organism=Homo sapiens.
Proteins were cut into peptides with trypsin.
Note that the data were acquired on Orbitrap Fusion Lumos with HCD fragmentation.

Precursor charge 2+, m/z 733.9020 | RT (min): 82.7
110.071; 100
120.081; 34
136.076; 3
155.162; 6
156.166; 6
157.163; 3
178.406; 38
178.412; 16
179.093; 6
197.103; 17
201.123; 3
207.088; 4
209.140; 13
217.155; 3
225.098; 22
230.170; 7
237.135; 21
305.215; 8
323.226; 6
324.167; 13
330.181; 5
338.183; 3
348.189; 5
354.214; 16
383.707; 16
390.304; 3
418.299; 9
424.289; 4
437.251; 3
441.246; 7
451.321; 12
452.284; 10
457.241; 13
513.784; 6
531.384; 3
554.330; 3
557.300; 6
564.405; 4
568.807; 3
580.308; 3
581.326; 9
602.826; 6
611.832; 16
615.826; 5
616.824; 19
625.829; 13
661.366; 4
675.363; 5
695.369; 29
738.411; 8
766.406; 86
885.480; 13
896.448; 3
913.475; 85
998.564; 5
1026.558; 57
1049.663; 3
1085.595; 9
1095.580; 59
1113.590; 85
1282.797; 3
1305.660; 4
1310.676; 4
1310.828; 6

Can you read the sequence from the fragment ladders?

The precursor appears at m/z 733.9020 with charge 2+; its neutral mass is 1465.789 Da.

The y ions, taken from the C-terminus, build up from water plus a proton (19.018):
y2 217.155: +198.137 = possibly V + V
y3 354.214: +137.059 = H
y4 441.246: +87.032 = S
y5 554.330: +113.084 = L/I
Remainder from the last y ion to MH+: 912.47 = unidentified residues

b ladder, starting at 1.007 for a proton, read from the N-terminus:
b1 452.284: +451.277 = F with the terminal +304.21
b2 581.326: +129.042 = E
b3 695.369: +114.043 = N
b4 766.406: +71.037 = A
b5 913.475: +147.069 = F
b6 1026.558: +113.083 = L/I
b7 1113.590: +87.032 = S
Difference between MH+ less water and the last b ion: 335.20 = unidentified residues

From these steps alone: (tmtpro)-FENAFLSH{198.137}. Read L as L or I.

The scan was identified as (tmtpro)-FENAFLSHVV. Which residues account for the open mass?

The gap of 198.137 is VV, calculated 198.137.
Whole peptide: calculated 1465.789 Da, measured 1465.789.

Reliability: confident, 99%
Labelled peaks:
- 110.071: imm(H)
- 120.081: imm(F)
- 197.103: int. SH-CO
- 201.123: int. LS
- 207.088: int. SH-H2O
- 209.140: int. HV-CO
- 217.155: y2
- 225.098: int. SH
- 237.135: int. HV
- 305.215: tag ion
- 324.167: int. SHV
- 330.181: int. FLS-H2O
- 338.183: int. LSH
- 348.189: int. FLS
- 354.214: y3
- 424.289: a1
- 437.251: int. LSHV
- 441.246: y4
- 452.284: b1
- 554.330: y5
- 581.326: b2
- 616.824: b8-H2O++
- 625.829: b8++
- 675.363: b9++
- 695.369: b3
- 738.411: a4
- 766.406: b4
- 885.480: a5
- 896.448: b5-NH3
- 913.475: b5
- 998.564: a6
- 1026.558: b6
- 1085.595: a7
- 1095.580: b7-H2O
- 1113.590: b7